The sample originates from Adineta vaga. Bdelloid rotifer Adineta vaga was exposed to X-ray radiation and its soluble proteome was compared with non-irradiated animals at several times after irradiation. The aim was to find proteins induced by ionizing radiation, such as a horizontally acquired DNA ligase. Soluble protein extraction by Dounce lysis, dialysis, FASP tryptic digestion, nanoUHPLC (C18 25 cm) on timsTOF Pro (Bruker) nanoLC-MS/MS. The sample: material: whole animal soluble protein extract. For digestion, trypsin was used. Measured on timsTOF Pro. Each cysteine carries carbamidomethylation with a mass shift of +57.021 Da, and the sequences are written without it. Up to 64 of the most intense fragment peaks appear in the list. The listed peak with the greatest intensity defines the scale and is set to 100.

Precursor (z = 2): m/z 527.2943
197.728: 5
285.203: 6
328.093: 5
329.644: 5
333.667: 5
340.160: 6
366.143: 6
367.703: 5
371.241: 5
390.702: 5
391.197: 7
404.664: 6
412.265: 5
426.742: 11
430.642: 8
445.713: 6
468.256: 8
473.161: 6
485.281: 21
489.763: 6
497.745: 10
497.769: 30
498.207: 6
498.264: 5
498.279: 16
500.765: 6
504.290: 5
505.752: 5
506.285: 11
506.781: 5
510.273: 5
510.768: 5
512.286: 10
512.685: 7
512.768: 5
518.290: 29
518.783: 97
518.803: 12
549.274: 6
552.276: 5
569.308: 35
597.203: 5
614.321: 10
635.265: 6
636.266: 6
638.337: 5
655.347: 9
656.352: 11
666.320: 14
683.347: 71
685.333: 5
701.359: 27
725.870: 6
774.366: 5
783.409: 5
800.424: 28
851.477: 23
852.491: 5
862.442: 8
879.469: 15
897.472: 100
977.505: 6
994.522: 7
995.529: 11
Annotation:
| m/z | ion |
|---|---|
| 371.241 | y3 |
| 485.281 | y4 |
| 614.321 | y5 |
| 701.359 | y6 |
| 800.424 | y7 |
| 897.472 | y8 |
| 569.308 | b5 |
| 683.347 | b6 |
| 390.702 | b7(2+) |
| 879.469 | b8 |
| 468.256 | y4-17 |
| 783.409 | y7-17 |
| 552.276 | b5-17 |
| 666.320 | b6-17 |
| 333.667 | b6-17(2+) |
| 862.442 | b8-17 |
| 655.347 | a6 |
| 851.477 | a8 |
| 518.290 | parent-18(2+) |
| 518.783 | parent-17(2+) |
Putative peptide: RPVSENPVR
How sure: confident
Close rivals: nothing close
Modified residues: none
Formula: C44H76N16O14
Precursor mass error: +1.3 ppm
Intensity explained: 62%
Backbone bonds with an ion: 8 of 8
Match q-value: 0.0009